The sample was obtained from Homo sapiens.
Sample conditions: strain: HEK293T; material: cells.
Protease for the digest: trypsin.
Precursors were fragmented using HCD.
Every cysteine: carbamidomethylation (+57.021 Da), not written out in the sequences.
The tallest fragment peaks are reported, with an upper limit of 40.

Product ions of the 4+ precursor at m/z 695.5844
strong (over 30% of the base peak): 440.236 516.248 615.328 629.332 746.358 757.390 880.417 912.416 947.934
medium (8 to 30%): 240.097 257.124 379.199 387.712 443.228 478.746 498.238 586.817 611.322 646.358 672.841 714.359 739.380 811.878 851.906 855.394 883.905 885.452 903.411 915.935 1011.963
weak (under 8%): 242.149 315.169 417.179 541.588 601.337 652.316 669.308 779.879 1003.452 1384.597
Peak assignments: y3 +HQR at 440.236, y5 +PD at 652.316, y10^2+ at 586.817, y11^2+ +G at 615.328, y12^2+ +D at 672.841, y13^2+ +M[Oxidation] at 746.358, y14^2+ +M at 811.878, y14^3+ at 541.588, y15^2+ +S at 855.394, y16^2+ +G at 883.905, y17^2+ +G at 912.416, y18^2+ +A at 947.934, y19^2+ +Q at 1011.963, b4 at 417.179, b5 +V at 516.248, b6 +L at 629.332, b7 +Q at 757.390, b8 +Q at 885.452, y13-CH4SO^2+ at 714.359, y14-CH4SO^2+ at 779.879, y16-CH4SO^2+ at 851.906, y17-CH4SO^2+ at 880.417, y17-H2O^2+ at 903.411, y18-CH4SO^2+ at 915.935, y19-NH3^2+ at 1003.452, b5-H2O at 498.238, b6-H2O at 611.322, b7-H2O at 739.380, a6 at 601.337, LQ internal at 242.149, QQ internal at 257.124
Candidate: TPMSVLQQAGGSMM[Oxidation]DGPGPRIPDHQR
How sure: 90%
Close rivals: PTMSVLQQAGGSMM[Oxidation]DGPGPRIPDHQR (5%)
The order of two neighbouring residues is in doubt.
Precursor error: +3.1 ppm
Matched intensity: 88%
Bonds covered: 15 of 25
Protein match: Serine/arginine repetitive matrix protein 2 (SRRM2, Q9UQ35)
Position in protein: 2144-2169
Taxon: Homo sapiens
Measured neutral mass: 2778.308 Da
Stretches of unproven order: T1-S4, P17-I21, P22-D23, H24-R26